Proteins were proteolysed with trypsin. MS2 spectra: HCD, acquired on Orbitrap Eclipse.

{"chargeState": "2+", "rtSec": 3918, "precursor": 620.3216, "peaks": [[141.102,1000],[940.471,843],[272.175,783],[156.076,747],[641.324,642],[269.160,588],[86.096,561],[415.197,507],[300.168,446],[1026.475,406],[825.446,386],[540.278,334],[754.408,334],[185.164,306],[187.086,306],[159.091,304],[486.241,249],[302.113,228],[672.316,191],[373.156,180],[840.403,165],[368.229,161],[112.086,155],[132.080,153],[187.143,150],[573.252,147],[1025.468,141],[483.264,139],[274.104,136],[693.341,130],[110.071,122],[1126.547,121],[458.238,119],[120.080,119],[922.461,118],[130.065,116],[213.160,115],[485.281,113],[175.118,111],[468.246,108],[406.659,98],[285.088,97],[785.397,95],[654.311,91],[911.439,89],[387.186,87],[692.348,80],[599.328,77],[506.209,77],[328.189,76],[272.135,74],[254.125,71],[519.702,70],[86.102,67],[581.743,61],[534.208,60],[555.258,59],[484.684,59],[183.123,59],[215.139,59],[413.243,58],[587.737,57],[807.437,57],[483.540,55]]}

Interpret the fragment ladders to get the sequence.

Precursor neutral mass is 1238.629 Da (m/z 620.3216, charge state 2+).

y ladder as read from the C-terminus, with water plus a proton (19.018) as the base:
y1 156.076: +137.058 = H
y2 269.160: +113.084 = L/I
y3 368.229: +99.069 = V
y5 540.278: +172.049 = tentatively D + G, order unknown
y6 641.324: +101.046 = T
y7 754.408: +113.084 = L/I
y8 825.446: +71.038 = A
y9 940.471: +115.025 = D
y10 1126.547: +186.076 = W
The whole peptide (MH+) lies 113.09 above the last y ion, matching L/I

b series, N-terminal end first, starting from the mass of a proton (1.007):
b2 300.168: +299.161 = tentatively L/I + W, order unknown
b3 415.197: +115.029 = D
b4 486.241: +71.044 = A

Combined: LWDALT[172.049]VLH. These steps give only the mass of each gap. L is written for L/I.

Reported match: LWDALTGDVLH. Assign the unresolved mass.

172.049 Da is GD, whose residues add up to 172.048.
Its calculated mass is 1238.630 Da, and the precursor gives 1238.629.

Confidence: 99%
Peak labels: L/I immonium = 86.096, H immonium = 110.071, y1 = 156.076, W immonium = 159.091, int VL-28 = 185.164, int LT-28 = 187.143, int VL = 213.160, int LT = 215.139, y2 = 269.160, a2 = 272.175, int TGD = 274.104, b2 = 300.168, int WD = 302.113, int DVL = 328.189, y3 = 368.229, int LTGD = 387.186, b3 = 415.197, a4 = 458.238, b4 = 486.241, y5 = 540.278, y6 = 641.324, y7 = 754.408, y8-18 = 807.437, y8 = 825.446, y9-18 = 922.461, y9 = 940.471, y10 = 1126.547